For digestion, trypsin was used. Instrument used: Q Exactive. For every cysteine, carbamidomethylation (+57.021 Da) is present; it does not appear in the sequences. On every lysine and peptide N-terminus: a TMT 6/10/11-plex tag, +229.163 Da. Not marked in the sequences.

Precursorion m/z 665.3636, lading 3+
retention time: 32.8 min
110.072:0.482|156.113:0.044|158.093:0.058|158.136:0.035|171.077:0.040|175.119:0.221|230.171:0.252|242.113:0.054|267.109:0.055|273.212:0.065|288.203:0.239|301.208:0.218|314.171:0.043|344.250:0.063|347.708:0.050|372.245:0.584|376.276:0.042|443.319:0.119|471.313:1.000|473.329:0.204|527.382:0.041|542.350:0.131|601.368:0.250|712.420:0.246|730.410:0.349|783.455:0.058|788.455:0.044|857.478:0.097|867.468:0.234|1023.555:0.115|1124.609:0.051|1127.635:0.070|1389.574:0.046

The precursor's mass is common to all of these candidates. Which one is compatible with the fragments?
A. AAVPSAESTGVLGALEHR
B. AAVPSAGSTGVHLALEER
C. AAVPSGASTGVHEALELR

C.

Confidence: 99%
Matched peaks:
immonium H	110.072
y1-NH3	158.093
y1	175.119
intact tag	230.171
int(PSG)	242.113
int(HE)	267.109
a1	273.212
y2	288.203
b1	301.208
int(EAL)	314.171
a2	344.250
b2	372.245
a3	443.319
b3	471.313
y5	601.368
b6	712.420
y6	730.410
b7	783.455
y7	867.468
y9	1023.555
y10	1124.609
b11	1127.635